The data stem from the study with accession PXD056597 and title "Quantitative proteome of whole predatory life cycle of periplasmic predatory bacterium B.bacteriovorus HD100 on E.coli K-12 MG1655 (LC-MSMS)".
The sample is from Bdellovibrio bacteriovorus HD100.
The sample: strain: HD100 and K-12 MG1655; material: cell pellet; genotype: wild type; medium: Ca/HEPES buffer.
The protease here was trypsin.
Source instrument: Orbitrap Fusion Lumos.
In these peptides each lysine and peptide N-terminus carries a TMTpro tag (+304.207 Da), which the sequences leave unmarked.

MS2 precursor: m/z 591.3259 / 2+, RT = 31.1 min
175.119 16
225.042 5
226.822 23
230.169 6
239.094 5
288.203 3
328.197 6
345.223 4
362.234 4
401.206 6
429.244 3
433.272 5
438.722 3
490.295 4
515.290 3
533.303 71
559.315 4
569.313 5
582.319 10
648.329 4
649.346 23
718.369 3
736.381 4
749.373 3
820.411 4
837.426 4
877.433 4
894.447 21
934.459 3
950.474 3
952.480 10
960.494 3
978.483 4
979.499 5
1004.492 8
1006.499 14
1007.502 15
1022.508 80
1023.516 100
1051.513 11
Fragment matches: 175.119 = y1, 288.203 = y2, 345.223 = y3, 533.303 = y5, 648.329 = y6, 749.373 = y7, 820.411 = y8, 362.234 = b1, 433.272 = b2, 649.346 = b4, 736.381 = b5, 837.426 = b6, 894.447 = b7, 328.197 = y3-17, 429.244 = y4-17, 515.290 = y5-18, 718.369 = b5-18, 582.319 = precursor-18^2+
Best hit: GATDSTGIR
ID confidence: very strong, 99%
Mods: only the fixed ones
Molecular formula: C42[13C]7H85N13[15N]2O18
Calculated mass: 1180.6373 Da
Mass error: -0.0 ppm
Bond coverage: 8 of 8
Protein: Outer membrane protein (Bd0883, Q6MPH1)
Organism: Bdellovibrio bacteriovorus
Observed mass: 1180.637 Da
Stretches of unproven order: none